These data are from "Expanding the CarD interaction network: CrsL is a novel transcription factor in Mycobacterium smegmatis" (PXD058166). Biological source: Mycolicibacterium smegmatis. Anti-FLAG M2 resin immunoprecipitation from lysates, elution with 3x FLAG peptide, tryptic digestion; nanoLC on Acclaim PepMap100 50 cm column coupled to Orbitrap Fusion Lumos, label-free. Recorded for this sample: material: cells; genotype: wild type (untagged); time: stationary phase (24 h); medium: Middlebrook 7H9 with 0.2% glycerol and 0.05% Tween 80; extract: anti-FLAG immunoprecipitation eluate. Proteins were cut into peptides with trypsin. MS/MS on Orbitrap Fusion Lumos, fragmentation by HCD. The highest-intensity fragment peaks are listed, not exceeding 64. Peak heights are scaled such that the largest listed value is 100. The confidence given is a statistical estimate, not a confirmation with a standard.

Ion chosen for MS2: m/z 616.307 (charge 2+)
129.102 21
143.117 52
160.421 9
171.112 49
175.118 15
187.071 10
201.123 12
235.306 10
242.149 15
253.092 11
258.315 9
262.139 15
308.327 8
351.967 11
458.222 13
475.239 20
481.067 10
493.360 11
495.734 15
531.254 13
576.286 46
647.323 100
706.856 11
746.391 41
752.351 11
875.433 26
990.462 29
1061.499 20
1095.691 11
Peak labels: 647.323: y5 | 143.117: a2 | 171.112: b2 | 576.286: y4 | 746.391: y6 | 990.462: y8 | 875.433: y7 | 475.239: y3 | 1061.499: y9 | 495.734: y8++ | 175.118: y1 | 242.149: b3 | 531.254: y9++ | 187.071: AD internal
Candidate: GLADEVATYHR (confident)
Formula: C53H82N16O18; Theoretical neutral mass: 1230.5993 Da; Bond coverage: 8 of 10; Protein match: Geranylgeranyl reductase (MSMEI_0998, I7G7T9); Protein positions: 60-70; Precursor neutral mass: 1230.599 Da; Cleavage: one end was not made by the enzyme